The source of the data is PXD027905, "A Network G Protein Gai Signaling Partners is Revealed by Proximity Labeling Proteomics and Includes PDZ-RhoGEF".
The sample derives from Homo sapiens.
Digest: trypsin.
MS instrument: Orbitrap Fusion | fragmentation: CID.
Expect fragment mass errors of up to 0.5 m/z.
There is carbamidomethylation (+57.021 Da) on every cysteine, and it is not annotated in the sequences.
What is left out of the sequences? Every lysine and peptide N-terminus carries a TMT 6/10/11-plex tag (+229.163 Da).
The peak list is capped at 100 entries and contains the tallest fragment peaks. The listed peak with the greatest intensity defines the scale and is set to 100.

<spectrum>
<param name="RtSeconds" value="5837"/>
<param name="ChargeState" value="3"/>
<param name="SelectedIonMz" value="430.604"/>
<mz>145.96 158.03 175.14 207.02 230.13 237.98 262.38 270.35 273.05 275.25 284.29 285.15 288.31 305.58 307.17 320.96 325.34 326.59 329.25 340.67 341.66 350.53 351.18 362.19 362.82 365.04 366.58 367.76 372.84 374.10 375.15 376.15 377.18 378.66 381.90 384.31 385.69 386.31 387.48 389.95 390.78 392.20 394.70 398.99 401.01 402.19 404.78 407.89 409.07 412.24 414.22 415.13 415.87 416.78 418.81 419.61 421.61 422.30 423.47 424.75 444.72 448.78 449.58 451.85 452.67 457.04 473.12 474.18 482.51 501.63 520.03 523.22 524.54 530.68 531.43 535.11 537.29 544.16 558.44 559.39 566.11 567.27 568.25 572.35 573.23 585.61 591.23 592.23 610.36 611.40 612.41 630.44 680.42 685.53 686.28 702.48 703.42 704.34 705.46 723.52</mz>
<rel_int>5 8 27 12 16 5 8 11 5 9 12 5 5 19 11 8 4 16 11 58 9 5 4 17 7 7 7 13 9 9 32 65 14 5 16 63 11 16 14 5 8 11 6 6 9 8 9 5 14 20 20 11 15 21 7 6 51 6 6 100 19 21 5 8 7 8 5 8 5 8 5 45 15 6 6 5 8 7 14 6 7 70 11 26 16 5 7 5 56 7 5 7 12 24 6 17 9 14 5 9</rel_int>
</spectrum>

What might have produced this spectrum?
HSLLSFK [85%]

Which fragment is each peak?
- 284.29: b3²⁺
- 340.67: b4²⁺
- 362.19: y4²⁺
- 375.15: b5-H2O²⁺
- 376.15: y1
- 377.18: y1+i
- 384.31: b5²⁺
- 424.75: precursor-H2O³⁺
- 523.22: y2
- 567.27: b3
- 568.25: b3+i
- 610.36: y3
- 611.40: y3+i
- 680.42: b4
- 723.52: y4

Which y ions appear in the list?
y1, y2, y3 and y4.

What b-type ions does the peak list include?
b3, b4 and b5.

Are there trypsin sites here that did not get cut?
No missed sites.

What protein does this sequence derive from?
Probable ATP-dependent RNA helicase DDX60-like (DDX60L, Q5H9U9), residues 1379 to 1385; the same sequence is also encoded elsewhere (other genes: 1).